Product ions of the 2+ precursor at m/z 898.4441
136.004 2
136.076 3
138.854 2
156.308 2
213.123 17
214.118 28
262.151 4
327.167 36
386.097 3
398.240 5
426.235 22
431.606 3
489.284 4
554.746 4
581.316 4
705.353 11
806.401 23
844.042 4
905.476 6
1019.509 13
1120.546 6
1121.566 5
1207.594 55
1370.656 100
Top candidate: (+42.01)-AVNVYSTNVTSENLSR
Match confidence: near certain
Bond coverage: 9 of 15; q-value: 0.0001
Ion assignments: 262.15 (y2 +SR), 705.35 (y6), 806.40 (y7 +T), 905.48 (y8 +V), 1019.51 (y9 +N), 1207.59 (y11 +ST), 1370.66 (y12 +Y), 213.12 (b2 +(+42.01)-AV), 327.17 (b3 +N), 426.24 (b4 +V), 398.24 (a4), 214.12 (int(VN)), 136.08 (imm(Y))

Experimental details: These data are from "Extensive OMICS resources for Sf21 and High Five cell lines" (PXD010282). The study covers Spodoptera frugiperda and Trichoplusia ni. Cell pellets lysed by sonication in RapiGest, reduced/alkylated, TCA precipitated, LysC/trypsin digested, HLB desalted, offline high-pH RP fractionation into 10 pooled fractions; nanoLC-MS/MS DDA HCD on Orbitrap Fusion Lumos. Sample details: strain: High Five; material: cells; extract: tryptic peptides, high pH reversed-phase prefractionated; method: MaxQuant Andromeda peak list, HCD FTMS. enzyme=trypsin. Charge deconvolution was applied to those fragments whose charge was readable.